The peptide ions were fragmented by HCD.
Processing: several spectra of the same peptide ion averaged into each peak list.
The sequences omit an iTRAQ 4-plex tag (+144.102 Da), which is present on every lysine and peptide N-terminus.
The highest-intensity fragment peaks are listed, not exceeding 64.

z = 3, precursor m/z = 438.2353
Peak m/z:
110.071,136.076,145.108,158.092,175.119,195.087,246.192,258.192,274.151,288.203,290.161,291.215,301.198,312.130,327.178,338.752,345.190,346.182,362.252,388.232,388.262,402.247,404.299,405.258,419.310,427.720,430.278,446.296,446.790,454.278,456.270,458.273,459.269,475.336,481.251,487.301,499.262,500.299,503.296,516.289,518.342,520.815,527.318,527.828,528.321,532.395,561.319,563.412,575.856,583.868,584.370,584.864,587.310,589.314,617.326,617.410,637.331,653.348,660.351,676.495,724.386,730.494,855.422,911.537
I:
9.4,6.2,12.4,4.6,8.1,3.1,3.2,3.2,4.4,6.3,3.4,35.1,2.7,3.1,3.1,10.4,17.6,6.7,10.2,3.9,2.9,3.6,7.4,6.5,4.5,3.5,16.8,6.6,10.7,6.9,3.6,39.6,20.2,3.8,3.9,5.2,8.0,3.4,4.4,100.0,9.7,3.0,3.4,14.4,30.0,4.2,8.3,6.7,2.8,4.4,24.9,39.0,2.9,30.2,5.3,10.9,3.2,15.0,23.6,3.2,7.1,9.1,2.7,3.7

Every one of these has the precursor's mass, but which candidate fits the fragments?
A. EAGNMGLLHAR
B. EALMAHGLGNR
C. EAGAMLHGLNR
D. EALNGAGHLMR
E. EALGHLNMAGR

Answer: B

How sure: 99%
Peaks accounted for: 110.07 -> imm. H, 145.11 -> intact tag, 158.09 -> y1-NH3, 175.12 -> y1, 195.09 -> int(HG), 274.15 -> b1, 327.18 -> y6^2, 345.19 -> b2, 346.18 -> y3, 427.72 -> b7^2, 430.28 -> a3, 458.27 -> b3, 459.27 -> y4, 499.26 -> y5-NH3, 516.29 -> y5, 561.32 -> a4, 589.31 -> b4, 653.35 -> y6, 660.35 -> b5, 724.39 -> y7, 855.42 -> y8